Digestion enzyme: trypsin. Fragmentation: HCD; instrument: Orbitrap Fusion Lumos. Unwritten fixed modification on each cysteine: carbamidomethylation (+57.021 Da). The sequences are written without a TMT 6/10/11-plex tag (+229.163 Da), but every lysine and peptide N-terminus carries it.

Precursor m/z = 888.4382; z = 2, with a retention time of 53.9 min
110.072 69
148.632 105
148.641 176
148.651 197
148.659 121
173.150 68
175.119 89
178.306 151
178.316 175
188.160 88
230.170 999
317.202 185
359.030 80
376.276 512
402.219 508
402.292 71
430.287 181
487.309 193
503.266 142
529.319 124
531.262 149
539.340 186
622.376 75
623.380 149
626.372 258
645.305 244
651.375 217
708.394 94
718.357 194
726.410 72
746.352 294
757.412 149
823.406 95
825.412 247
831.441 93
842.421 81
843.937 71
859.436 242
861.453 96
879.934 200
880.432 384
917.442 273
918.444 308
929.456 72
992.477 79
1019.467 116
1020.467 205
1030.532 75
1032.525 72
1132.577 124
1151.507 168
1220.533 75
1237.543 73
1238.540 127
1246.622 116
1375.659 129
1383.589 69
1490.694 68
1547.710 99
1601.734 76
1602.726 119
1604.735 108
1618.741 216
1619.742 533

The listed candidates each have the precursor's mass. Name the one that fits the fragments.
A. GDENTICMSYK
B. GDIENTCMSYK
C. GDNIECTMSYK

A = GDENTICMSYK. Per candidate, the matched b and y ions number 13 for A, 9 for B and 7 for C.

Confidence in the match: 99%
What each peak is:
tag ion: 230.170
y1: 376.276
b2: 402.219
a3: 503.266
b3: 531.262
y2: 539.340
y3: 626.372
b4: 645.305
a5: 718.357
b5: 746.352
y4: 757.412
a6: 831.441
b6: 859.436
parent-NH3(2+): 879.934
parent-NH3(2+) isotope: 880.432
y5: 917.442
y5 isotope: 918.444
b7: 1019.467
y6: 1030.532
b9: 1237.543
b10-NH3: 1383.589